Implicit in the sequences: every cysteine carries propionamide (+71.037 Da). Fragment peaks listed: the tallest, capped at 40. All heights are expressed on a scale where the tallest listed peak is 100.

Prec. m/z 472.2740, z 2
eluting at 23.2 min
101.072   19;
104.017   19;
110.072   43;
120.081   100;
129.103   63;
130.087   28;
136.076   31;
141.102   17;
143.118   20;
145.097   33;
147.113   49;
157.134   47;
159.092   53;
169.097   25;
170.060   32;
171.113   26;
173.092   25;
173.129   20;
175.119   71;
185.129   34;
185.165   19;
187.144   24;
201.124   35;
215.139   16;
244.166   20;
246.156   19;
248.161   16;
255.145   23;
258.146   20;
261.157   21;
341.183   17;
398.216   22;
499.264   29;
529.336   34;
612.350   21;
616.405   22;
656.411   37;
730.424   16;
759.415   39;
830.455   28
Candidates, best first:
* IAFLTHGGK [99%]
Modifications: none
Molecular formula: C44H70N12O11
Monoisotopic mass: 942.5287 Da
Mass error: +5.0 ppm
Intensity explained: 43%
Cleavages seen: 7 of 8
Observed mass: 942.533 Da
Order not shown by the fragments: none
Peak identities: 110.072 -> Imm-H, 120.081 -> Imm-F, 129.103 -> y1-H2O, 130.087 -> y1-NH3, 147.113 -> y1, 157.134 -> a2, 185.129 -> b2, 261.157 -> y3, 398.216 -> y4, 499.264 -> y5, 612.350 -> y6, 759.415 -> y7, 830.455 -> y8

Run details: Proteins were subjected to digestion with trypsin. For these measurements the instrument was Q Exactive.